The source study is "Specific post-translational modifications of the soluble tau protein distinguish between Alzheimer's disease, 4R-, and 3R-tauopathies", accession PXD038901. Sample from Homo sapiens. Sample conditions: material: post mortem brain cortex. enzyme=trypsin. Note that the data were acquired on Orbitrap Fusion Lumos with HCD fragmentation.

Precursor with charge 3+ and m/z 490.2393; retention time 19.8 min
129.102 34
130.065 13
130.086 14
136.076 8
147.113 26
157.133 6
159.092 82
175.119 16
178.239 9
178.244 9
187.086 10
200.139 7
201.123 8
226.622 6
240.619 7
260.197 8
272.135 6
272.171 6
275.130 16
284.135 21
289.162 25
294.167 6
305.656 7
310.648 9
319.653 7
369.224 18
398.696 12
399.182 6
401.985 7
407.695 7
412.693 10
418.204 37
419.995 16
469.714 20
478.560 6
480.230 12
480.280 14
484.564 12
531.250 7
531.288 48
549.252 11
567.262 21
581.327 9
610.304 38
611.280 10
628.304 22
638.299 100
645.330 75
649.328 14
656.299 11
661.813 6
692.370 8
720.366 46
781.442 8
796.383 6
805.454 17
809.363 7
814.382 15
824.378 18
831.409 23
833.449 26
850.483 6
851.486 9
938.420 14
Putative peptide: RHGESAWNLENR, very strong
PTMs: none
Chemical formula: C61H93N23O20
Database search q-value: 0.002
Protein match: Phosphoglycerate mutase 1 (PGAM1, P18669)
Residues: 10-21
Organism: Homo sapiens
Precursor neutral mass: 1467.696 Da
Order not fixed by the main ion series: R1-H2, G3-E4
Assignments: 175.12 -> y1 +R | 289.16 -> y2 +N | 418.20 -> y3 +E | 531.29 -> y4 +L | 645.33 -> y5 +N | 831.41 -> y6 +W | 294.17 -> b2 +RH | 480.23 -> b4 +GE | 240.62 -> b4^2 | 567.26 -> b5 +S | 284.14 -> b5^2 | 638.30 -> b6 +A | 319.65 -> b6^2 | 824.38 -> b7 +W | 412.69 -> b7^2 | 938.42 -> b8 +N | 469.71 -> b8^2 | 272.14 -> y2-NH3 | 628.30 -> y5-NH3 | 814.38 -> y6-NH3 | 407.70 -> y6-NH3^2 | 549.25 -> b5-H2O | 275.13 -> b5-H2O^2 | 310.65 -> b6-H2O^2 | 610.30 -> a6 | 796.38 -> a7 | 484.56 -> p-NH3^3 | 159.09 -> imm. W